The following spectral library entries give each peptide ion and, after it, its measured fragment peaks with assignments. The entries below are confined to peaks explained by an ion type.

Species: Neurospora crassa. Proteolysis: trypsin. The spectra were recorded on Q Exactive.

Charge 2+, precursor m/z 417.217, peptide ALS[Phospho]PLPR
[
112.087	1899 <Imm-R-17>;
157.134	8529 <a2>;
158.092	1727 <y1-17>;
175.119	9242 <y1>;
185.129	1938 <b2>;
241.658	2727 <y4^2>;
254.149	2043 <b3-98>;
255.145	4304 <y2-17>;
272.174	9008 <y2>;
276.170	2472 <y5-98^2>;
385.256	3003 <y3>;
482.309	9999 <y4>;
551.331	6752 <y5-98>
]
Certainty: 99%

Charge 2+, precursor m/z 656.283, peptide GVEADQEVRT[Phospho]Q
[
102.055	1447 <Imm-E>;
129.103	9999 <a2>;
157.097	4158 <b2>;
230.115	563 <y2-98>;
286.141	1434 <b3>;
386.214	1082 <y3-98>;
484.193	852 <y3>;
485.286	1375 <y4-98>;
583.265	681 <y4>;
614.327	837 <y5-98>;
742.382	1271 <y6-98>;
857.415	1066 <y7-98>;
928.444	1095 <y8-98>;
1057.501	602 <y9-98>
]
Certainty: 99%